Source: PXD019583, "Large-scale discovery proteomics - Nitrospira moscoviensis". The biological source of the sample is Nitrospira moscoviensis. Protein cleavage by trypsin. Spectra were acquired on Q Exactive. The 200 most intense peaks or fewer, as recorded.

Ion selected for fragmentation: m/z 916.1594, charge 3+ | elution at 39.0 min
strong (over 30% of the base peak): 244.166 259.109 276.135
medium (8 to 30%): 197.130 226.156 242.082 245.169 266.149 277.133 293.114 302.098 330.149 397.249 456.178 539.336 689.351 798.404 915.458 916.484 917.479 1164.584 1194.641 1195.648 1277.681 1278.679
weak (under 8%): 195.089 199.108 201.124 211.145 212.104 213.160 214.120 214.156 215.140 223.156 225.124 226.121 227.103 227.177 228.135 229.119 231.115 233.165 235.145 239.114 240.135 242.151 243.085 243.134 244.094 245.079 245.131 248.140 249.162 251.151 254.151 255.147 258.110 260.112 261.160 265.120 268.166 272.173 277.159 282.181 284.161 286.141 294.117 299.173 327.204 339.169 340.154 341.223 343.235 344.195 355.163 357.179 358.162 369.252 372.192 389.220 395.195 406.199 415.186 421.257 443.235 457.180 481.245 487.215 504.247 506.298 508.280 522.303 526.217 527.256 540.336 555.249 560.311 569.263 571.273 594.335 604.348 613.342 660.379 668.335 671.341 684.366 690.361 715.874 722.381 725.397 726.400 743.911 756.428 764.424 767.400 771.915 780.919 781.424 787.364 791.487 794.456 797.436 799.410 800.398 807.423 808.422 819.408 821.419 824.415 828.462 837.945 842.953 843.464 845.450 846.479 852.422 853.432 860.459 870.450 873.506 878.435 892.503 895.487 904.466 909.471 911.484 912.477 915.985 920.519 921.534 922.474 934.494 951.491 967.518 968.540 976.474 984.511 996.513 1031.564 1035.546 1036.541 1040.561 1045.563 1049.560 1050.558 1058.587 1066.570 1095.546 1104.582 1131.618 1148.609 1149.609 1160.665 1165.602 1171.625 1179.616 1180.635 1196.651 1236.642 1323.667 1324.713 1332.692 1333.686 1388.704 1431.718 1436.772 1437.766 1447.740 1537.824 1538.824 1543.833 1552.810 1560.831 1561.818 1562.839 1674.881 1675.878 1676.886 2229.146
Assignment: FQLDEGVGLLHTLEPSVIYEYVPK, probability 90%
Chemical formula: C129H196N28O38
Theoretical neutral mass: 2745.4265 Da
Intensity explained: 43%
Protein's organism: Nitrospira moscoviensis
Neutral mass: 2745.456 Da
Fragment assignments: 214.12 [internal-GVG], 226.16 [y2-H2O], 244.17 [y2], 245.17 [y2 M+1], 248.14 [a2], 259.11 [b2-NH3], 260.11 [b2-NH3 M+1], 266.15 [internal-PSV-H2O], 276.14 [b2], 284.16 [internal-PSV], 286.14 [internal-EGV], 302.10 [internal-DEG], 327.20 [internal-GVGL], 340.15 [internal-LDE-H2O], 343.24 [y3], 357.18 [internal-QLD], 358.16 [internal-LDE], 372.19 [b3-NH3], 389.22 [b3], 397.25 [internal-PSVI], 406.20 [internal-IYE], 415.19 [internal-LDEG], 421.26 [internal-GLLH], 456.18 [internal-YEY], 457.18 [internal-YEY M+1], 481.25 [internal-HTLE], 487.22 [b4-NH3], 504.25 [b4], 506.30 [y4], 555.25 [internal-YEYV], 560.31 [internal-PSVIY], 569.26 [internal-IYEY], 689.35 [internal-PSVIYE], 690.36 [internal-PSVIYE M+1], 798.40 [y6], 799.41 [y6 M+1], 837.95 [y14²⁺], 909.47 [b17-H2O²⁺], 911.48 [y7], 1179.62 [y21²⁺], 1194.64 [y10], 1195.65 [y10 M+1], 1196.65 [y10 M+2], 1436.77 [y12], 1437.77 [y12 M+1], 1537.82 [y13], 1538.82 [y13 M+1], 1552.81 [b14], 1674.88 [y14], 1675.88 [y14 M+1], 1676.89 [y14 M+2]